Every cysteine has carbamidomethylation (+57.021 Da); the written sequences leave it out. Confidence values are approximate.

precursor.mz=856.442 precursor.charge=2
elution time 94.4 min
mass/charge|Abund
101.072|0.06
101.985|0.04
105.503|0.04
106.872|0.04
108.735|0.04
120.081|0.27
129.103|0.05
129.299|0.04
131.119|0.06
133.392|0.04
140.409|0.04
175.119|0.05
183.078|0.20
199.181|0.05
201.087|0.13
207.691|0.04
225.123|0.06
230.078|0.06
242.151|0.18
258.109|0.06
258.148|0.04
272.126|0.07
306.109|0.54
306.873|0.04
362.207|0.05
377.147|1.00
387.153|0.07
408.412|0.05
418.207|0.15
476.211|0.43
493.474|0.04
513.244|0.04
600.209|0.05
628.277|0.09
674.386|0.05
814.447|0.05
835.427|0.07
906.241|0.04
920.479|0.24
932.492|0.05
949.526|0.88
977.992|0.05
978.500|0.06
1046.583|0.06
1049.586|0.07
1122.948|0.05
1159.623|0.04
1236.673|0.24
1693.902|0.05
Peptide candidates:
1. (+43.01)-DFAVSTVPVSGPSHLR (about even, 40%)
Precursor neutral mass: 1710.869 Da
Fragment assignments:
immonium F	120.081
y1	175.119
b2	306.109
b3	377.147
b4	476.211
y9-17	932.492
y9	949.526
y12	1236.673

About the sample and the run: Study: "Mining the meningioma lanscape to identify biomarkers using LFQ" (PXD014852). organism=Homo sapiens. Conditions of this sample: material: brain tumor tissue; clinical group: meningioma. Enzymatic digestion was performed using trypsin. Fragmentation: HCD; instrument: Q Exactive.